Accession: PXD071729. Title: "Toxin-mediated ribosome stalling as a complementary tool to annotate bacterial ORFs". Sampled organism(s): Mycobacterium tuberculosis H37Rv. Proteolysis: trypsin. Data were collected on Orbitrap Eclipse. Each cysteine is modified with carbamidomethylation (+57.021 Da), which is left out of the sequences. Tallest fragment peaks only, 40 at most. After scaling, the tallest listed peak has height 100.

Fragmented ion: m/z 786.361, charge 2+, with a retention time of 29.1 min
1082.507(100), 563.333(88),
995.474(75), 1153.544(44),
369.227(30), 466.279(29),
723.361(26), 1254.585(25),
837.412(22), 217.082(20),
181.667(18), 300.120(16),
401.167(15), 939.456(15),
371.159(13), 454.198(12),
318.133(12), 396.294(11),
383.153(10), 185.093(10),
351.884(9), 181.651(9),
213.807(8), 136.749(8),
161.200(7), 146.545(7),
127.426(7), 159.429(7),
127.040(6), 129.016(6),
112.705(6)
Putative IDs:
1. TDTTASGTNCPPPPR (prob. 99%)
Mods: only the fixed ones; Explained intensity: 75%; Cleavages seen: 10 of 14; Organism: Mycobacterium tuberculosis; Observed mass: 1570.707 Da; Residues whose order the peaks leave open: T1-D2, G7-T8, P13-R15
Assignments: 217.082 -> b2 | 300.120 -> b3-H2O | 318.133 -> b3 | 369.227 -> y3 | 401.167 -> b4-H2O | 466.279 -> y4 | 563.333 -> y5 | 723.361 -> y6 | 837.412 -> y7 | 995.474 -> y9 | 1082.507 -> y10 | 1153.544 -> y11 | 1254.585 -> y12